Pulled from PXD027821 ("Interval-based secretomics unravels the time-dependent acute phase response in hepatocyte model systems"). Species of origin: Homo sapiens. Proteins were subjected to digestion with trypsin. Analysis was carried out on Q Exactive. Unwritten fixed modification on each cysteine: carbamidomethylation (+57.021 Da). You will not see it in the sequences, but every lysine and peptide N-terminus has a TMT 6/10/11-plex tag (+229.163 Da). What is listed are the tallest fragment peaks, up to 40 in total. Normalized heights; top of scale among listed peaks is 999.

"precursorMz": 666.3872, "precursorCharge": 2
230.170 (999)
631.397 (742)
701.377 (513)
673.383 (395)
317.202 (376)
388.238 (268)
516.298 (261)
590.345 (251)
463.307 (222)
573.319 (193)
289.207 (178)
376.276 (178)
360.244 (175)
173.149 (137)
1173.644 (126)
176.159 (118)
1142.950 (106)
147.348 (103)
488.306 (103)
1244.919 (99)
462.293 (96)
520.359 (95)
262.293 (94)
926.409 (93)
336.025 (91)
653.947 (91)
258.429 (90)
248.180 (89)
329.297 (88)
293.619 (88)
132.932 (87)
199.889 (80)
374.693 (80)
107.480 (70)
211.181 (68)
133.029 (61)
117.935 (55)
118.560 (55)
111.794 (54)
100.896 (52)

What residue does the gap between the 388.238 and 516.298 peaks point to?
Taking the difference yields 128.060, in agreement with glutamine (Q), residue mass 128.059.

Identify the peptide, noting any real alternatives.
SAQGQPASK (high, 99%)

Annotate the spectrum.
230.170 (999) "whole tag"
631.397 (742) "y4"
701.377 (513) "b5"
673.383 (395) "a5"
317.202 (376) "b1"
388.238 (268) "b2"
516.298 (261) "b3"
590.345 (251) "none"
463.307 (222) "y2"
573.319 (193) "b4"
289.207 (178) "a1"
376.276 (178) "y1"
360.244 (175) "a2"
173.149 (137) "none"
1173.644 (126) "none"
176.159 (118) "none"
1142.950 (106) "none"
147.348 (103) "none"
488.306 (103) "a3"
1244.919 (99) "none"
462.293 (96) "none"
520.359 (95) "none"
262.293 (94) "none"
926.409 (93) "none"
336.025 (91) "none"
653.947 (91) "none"
258.429 (90) "none"
248.180 (89) "none"
329.297 (88) "none"
293.619 (88) "none"
132.932 (87) "none"
199.889 (80) "none"
374.693 (80) "none"
107.480 (70) "none"
211.181 (68) "none"
133.029 (61) "none"
117.935 (55) "none"
118.560 (55) "none"
111.794 (54) "none"
100.896 (52) "none"

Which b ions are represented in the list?
b1, b2, b3, b4 and b5.

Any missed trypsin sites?
No site was missed.

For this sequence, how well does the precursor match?
The error is -0.9 ppm, given a calculated m/z of 666.3878.